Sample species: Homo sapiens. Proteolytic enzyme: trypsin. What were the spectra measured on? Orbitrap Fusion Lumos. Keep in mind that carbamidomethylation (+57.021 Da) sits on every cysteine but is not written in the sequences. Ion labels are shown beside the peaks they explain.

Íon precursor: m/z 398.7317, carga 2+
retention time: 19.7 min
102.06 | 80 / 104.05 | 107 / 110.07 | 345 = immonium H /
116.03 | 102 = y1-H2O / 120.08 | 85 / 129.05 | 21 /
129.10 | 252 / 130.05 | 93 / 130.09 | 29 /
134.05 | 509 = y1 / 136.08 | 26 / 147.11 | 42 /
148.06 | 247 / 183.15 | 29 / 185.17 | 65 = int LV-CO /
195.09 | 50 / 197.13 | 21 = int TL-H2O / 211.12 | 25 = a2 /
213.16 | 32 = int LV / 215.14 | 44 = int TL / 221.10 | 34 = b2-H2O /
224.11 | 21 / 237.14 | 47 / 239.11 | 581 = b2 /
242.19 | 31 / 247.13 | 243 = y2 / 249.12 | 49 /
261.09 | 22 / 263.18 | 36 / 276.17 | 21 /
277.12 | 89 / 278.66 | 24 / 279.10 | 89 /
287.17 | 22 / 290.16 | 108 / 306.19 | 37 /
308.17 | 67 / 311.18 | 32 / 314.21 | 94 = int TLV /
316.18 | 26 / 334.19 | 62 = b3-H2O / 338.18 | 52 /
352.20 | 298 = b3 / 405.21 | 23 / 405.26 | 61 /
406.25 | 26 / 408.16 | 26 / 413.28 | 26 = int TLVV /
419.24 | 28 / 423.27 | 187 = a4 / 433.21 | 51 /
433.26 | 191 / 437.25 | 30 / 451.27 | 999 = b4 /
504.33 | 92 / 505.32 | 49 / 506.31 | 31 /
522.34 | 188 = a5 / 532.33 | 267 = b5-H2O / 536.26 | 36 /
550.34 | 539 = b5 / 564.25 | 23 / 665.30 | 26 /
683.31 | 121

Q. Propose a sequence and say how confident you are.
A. HTLVVLD
ID confidence: 0.95
Not ruled out: none found